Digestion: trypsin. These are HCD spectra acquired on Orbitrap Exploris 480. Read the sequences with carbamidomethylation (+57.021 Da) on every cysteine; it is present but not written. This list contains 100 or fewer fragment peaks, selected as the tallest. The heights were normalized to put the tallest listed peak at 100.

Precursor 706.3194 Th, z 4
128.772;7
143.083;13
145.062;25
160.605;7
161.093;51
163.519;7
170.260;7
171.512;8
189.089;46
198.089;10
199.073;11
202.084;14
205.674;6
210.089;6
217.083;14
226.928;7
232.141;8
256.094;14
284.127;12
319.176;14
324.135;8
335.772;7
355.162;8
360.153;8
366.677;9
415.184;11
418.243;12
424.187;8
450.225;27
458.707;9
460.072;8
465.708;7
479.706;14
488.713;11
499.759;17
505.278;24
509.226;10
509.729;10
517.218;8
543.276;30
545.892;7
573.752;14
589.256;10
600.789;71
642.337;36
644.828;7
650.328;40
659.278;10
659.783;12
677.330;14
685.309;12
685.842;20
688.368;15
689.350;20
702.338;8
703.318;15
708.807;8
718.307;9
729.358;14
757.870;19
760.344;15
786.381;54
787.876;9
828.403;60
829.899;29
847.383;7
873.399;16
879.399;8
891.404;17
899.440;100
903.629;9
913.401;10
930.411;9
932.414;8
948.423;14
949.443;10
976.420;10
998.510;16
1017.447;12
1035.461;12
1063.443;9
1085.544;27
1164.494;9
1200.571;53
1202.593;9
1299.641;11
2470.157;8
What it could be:
1. TSPAD(-h2o)HGGSVGSESGGSAVDSVAGEHSVSGR - weak, 40%
2. TSPADHGGS(-h2o)VGSESGGSAVDSVAGEHSVSGR - weak, 40%
Positional isomers that this scan does not fully resolve.
Measured neutral mass: 2821.248 Da
Interpreted peaks for the leading candidate: 145.062 [internal GS]; 161.093 [a(2)]; 189.089 [b(2)]; 199.073 [internal SE-H2O]; 202.084 [internal GGS]; 217.083 [internal SE]; 232.141 [y(2)]; 319.176 [y(3)]; 324.135 [internal GEH]; 418.243 [y(4)]; 450.225 [y(9)++]; 465.708 [b(11)-H2O++]; 499.759 [y(10)++]; 505.278 [y(5)]; 509.226 [b(12)-H2O++]; 509.729 [b(12)-H2O++ iso1]; 517.218 [internal PAD(-h2o)HGG]; 543.276 [y(11)++]; 573.752 [b(13)-H2O++]; 600.789 [y(12)++]; 642.337 [y(6)]; 650.328 [y(13)++]; 677.330 [y(14)-NH3++]; 685.842 [y(14)++]; 729.358 [y(15)++]; 757.870 [y(16)++]; 786.381 [y(17)++]; 828.403 [y(8)]; 829.899 [y(18)++]; 873.399 [b(10)-H2O]; 891.404 [b(10)]; 899.440 [y(9)]; 930.411 [b(11)-H2O]; 948.423 [b(11)]; 998.510 [y(10)]; 1017.447 [b(12)-H2O]; 1035.461 [b(12)]; 1085.544 [y(11)]; 1164.494 [b(13)]; 1200.571 [y(12)]; 1299.641 [y(13)]